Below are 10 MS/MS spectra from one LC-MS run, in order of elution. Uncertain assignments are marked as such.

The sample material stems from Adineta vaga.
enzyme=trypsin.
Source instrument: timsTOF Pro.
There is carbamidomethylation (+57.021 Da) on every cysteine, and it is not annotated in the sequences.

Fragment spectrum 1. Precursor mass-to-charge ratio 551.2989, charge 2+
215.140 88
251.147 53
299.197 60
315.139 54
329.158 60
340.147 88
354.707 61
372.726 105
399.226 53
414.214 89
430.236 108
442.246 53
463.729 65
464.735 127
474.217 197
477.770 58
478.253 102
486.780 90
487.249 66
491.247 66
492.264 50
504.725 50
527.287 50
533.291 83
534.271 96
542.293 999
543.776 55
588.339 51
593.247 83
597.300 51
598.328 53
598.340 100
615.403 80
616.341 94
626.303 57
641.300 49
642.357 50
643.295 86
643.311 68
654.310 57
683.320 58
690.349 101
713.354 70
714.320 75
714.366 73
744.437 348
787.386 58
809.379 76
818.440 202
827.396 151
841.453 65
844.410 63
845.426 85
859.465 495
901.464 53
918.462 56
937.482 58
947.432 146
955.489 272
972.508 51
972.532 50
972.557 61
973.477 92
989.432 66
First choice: EIDERPSKK
Conf.: 95%
Elemental formula: C46H80N14O17
Cleavages seen: 7 of 8
Residues whose order the peaks leave open: P6-S7
Fragment assignments: 542.293 is precursor-H2O^2, 859.465 is y7, 744.437 is y6, 955.489 is b8, 827.396 is b7, 430.236 is y7^2, 372.726 is y6^2, 478.253 is b8^2, 486.780 is y8^2, 215.140 is a2, 340.147 is b3-H2O, 615.403 is y5, 809.379 is b7-H2O, 643.311 is b5, 841.453 is y7-H2O, 972.557 is y8, 299.197 is y5-H2O^2, 477.770 is y8-H2O^2, 937.482 is b8-H2O

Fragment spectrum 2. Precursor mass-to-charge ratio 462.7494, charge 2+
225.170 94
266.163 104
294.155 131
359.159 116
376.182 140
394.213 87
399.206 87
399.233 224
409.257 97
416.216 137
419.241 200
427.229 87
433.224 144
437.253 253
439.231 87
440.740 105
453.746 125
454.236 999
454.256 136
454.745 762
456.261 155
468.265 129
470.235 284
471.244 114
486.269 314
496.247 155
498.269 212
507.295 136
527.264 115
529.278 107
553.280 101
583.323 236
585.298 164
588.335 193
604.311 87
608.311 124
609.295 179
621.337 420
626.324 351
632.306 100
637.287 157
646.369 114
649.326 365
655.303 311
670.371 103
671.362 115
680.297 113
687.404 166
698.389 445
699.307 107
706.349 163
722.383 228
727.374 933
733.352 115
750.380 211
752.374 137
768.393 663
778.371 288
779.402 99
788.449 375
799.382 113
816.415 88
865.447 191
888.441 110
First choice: RLESYTR
Conf.: 85%
Also possible: another sequence or form (15%)
Elemental formula: C39H65N13O13
Cleavages seen: 6 of 6
Residues whose order the peaks leave open: none
Fragment assignments: 454.236 is precursor-NH3^2, 768.393 is y6, 621.337 is a5, 649.326 is b5, 486.269 is b4, 655.303 is y5, 722.383 is a6, 399.233 is b3, 750.380 is b6, 637.287 is y5-H2O, 376.182 is y6-NH3^2, 468.265 is b4-H2O, 453.746 is precursor-H2O^2, 733.352 is b6-NH3, 632.306 is b5-NH3, 439.231 is y3

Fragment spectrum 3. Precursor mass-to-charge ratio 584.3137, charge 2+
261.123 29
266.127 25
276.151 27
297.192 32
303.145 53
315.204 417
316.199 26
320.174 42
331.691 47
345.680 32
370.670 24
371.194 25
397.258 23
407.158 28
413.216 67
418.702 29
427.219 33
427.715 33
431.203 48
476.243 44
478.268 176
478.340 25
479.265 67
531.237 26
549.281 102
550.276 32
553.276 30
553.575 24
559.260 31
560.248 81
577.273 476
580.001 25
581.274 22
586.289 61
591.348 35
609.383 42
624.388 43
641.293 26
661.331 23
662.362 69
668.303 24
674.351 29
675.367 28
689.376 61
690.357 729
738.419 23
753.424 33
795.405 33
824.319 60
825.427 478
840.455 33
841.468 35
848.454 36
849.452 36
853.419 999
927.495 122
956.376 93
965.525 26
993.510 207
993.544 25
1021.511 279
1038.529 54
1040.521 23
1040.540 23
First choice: YREQIYPAK
Conf.: 85%
Also possible: another sequence or form (15%)
Elemental formula: C54H82N14O15
Cleavages seen: 5 of 8
Residues whose order the peaks leave open: Y1-R2, E3-Q4, P7-A8
Fragment assignments: 853.419 is b6, 690.357 is b5, 825.427 is a6, 577.273 is b4, 315.204 is y3, 1021.511 is b8, 993.510 is a8, 478.268 is y4, 549.281 is a4, 560.248 is b4-NH3, 662.362 is a5, 303.145 is b2-NH3, 431.203 is b3-H2O, 320.174 is b2, 849.452 is y7 13C, 848.454 is y7, 591.348 is y5, 427.219 is b6^2, 297.192 is y3-H2O, 345.680 is b5^2, 559.260 is b4-H2O, 418.702 is b6-NH3^2, 261.123 is YP internal, 371.194 is EQI internal

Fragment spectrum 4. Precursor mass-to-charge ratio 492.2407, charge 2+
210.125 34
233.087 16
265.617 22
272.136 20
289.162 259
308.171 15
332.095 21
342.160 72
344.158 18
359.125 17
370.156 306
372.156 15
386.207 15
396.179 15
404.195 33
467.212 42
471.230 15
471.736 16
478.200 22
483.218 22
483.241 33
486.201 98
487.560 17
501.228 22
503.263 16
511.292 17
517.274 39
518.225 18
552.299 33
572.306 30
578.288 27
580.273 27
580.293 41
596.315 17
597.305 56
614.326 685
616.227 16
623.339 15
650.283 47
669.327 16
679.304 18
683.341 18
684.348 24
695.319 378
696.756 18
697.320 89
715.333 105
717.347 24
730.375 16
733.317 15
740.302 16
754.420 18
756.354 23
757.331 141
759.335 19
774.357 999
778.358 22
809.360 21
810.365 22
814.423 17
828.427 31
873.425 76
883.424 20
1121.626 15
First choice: unknown

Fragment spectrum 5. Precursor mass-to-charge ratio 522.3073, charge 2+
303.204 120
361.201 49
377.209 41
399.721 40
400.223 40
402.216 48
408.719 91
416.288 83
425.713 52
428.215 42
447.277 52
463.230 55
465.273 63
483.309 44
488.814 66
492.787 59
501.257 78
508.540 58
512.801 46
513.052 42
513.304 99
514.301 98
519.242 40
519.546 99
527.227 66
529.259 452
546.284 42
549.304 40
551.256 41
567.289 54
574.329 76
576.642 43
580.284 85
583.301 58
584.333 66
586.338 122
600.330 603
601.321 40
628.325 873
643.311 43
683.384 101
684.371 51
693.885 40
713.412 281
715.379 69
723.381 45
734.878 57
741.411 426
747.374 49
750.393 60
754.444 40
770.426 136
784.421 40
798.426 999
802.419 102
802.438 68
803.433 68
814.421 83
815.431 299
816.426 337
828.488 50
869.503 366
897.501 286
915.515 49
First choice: RGSPMVIGVK
Conf.: 70%
Also possible: another sequence or form (30%)
Fragment assignments: 798.426 is b8, 628.325 is b6, 600.330 is a6, 529.259 is b5, 741.411 is b7, 869.503 is y9-H2O, 897.501 is b9, 713.412 is a7, 303.204 is y3, 513.304 is precursor-H2O^2, 416.288 is y4, 399.721 is b8^2, 400.223 is b8^2 13C

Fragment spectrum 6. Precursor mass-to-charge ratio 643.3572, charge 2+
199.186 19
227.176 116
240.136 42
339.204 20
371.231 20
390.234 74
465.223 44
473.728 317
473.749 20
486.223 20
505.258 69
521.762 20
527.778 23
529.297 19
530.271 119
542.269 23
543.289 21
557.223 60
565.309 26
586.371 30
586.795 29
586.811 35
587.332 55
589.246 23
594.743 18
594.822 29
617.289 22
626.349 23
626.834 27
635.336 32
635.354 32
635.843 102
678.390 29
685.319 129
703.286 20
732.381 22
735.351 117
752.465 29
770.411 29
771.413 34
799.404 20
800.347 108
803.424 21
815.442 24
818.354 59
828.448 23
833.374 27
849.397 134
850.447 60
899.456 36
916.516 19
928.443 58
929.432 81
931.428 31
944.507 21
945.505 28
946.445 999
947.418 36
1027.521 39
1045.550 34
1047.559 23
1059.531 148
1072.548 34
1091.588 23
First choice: LIIPNTEDKDK
Conf.: 98%
Elemental formula: C56H96N14O20
Cleavages seen: 7 of 10
Residues whose order the peaks leave open: T6-E7, K9-K11
Fragment assignments: 946.445 is y8, 473.728 is y8^2, 1059.531 is y9, 849.397 is y7, 685.319 is PNTEDK internal, 530.271 is y9^2, 735.351 is y6, 227.176 is b2, 929.432 is y8-NH3, 390.234 is y3, 505.258 is y4, 557.223 is PNTED internal, 928.443 is y8-H2O, 586.811 is y10^2, 521.762 is y9-NH3^2

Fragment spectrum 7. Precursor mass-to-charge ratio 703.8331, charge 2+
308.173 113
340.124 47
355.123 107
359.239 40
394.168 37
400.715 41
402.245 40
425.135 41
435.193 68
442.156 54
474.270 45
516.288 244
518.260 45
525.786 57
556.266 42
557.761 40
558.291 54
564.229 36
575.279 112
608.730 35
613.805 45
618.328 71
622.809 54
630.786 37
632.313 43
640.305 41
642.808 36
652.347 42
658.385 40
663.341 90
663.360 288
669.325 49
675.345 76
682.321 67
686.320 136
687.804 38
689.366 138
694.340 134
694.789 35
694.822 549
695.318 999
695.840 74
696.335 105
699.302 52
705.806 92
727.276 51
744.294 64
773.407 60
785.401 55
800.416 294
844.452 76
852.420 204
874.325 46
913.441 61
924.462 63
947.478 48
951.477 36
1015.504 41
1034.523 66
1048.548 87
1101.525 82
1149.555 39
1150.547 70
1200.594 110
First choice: QEDSFHFNQVR
Conf.: 95%
Elemental formula: C61H87N19O20
Cleavages seen: 7 of 10
Residues whose order the peaks leave open: Q1-E2, Q9-R11
Fragment assignments: 695.318 is precursor-NH3^2, 694.822 is precursor-H2O^2, 800.416 is y6, 663.360 is y5, 516.288 is y4, 575.279 is y9^2, 355.123 is b3-H2O, 1034.523 is y8, 744.294 is b6, 442.156 is b4-H2O, 727.276 is b6-NH3, 947.478 is y7, 874.325 is b7-NH3, 400.715 is y6^2, 402.245 is y3, 1149.555 is y9, 630.786 is y10-H2O^2

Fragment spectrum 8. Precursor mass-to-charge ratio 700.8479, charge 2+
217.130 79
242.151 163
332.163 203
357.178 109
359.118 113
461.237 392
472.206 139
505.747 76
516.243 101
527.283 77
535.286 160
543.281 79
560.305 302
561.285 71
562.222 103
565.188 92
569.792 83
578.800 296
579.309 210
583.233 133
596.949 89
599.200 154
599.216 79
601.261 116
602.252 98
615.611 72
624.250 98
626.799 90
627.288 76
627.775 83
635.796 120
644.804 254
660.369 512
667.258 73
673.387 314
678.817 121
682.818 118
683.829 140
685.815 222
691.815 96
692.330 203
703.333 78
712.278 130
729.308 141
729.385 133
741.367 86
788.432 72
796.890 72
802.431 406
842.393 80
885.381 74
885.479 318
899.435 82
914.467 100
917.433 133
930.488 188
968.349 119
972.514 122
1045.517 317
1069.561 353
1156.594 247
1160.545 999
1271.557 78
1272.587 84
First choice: LQNDQELVNAEK
Conf.: 90%
Elemental formula: C58H97N17O23
Cleavages seen: 7 of 11
Residues whose order the peaks leave open: L1-Q2, N9-K12
Fragment assignments: 802.431 is y7, 461.237 is y4, 1045.517 is y9, 673.387 is y6, 560.305 is y5, 930.488 is y8, 242.151 is b2, 635.796 is y11-NH3^2, 543.281 is y5-NH3

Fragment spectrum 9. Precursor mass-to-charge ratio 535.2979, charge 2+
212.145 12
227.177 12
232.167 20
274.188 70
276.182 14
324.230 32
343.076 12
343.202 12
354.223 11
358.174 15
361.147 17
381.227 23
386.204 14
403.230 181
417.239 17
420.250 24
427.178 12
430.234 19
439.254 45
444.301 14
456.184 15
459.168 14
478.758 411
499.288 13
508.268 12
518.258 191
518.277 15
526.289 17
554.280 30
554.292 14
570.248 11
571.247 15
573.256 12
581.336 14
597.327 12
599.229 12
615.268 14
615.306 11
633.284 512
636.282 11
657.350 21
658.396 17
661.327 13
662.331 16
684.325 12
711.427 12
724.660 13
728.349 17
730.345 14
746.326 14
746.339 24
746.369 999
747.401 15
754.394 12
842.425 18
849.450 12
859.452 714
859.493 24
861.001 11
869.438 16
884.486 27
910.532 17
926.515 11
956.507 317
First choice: LPLLDDEVR
Conf.: 95%
Elemental formula: C47H80N12O16
Cleavages seen: 7 of 8
Residues whose order the peaks leave open: V8-R9
Fragment assignments: 746.369 is y6, 859.452 is y7, 633.284 is y5, 478.758 is y8^2, 956.507 is y8, 518.258 is y4, 403.230 is y3, 274.188 is y2, 439.254 is PLLD internal, 324.230 is b3, 554.280 is PLLDD internal, 430.234 is y7^2, 842.425 is y7-NH3, 526.289 is precursor-H2O^2, 386.204 is y3-NH3, 615.268 is y5-H2O, 227.177 is LL internal

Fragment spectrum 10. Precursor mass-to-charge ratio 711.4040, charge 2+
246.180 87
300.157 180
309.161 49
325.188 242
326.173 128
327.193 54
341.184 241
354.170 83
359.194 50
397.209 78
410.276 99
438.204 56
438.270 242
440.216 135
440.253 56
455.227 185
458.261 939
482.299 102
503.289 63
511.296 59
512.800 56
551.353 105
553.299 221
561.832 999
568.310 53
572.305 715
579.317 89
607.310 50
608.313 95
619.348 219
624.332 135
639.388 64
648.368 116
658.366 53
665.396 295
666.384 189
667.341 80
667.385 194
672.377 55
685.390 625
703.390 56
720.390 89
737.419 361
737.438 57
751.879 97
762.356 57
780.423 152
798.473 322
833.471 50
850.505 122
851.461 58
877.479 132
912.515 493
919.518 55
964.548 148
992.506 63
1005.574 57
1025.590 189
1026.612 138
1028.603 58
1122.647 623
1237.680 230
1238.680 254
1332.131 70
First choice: TSAAIQILLNYSK
Conf.: 65%
Also possible: another sequence or form (35%)
Fragment assignments: 572.305 is b6, 685.390 is b7, 737.419 is y6, 798.473 is b8, 667.385 is b7-H2O, 624.332 is y5, 850.505 is y7, 720.390 is y6-NH3, 397.209 is y3, 833.471 is y7-NH3, 607.310 is y5-NH3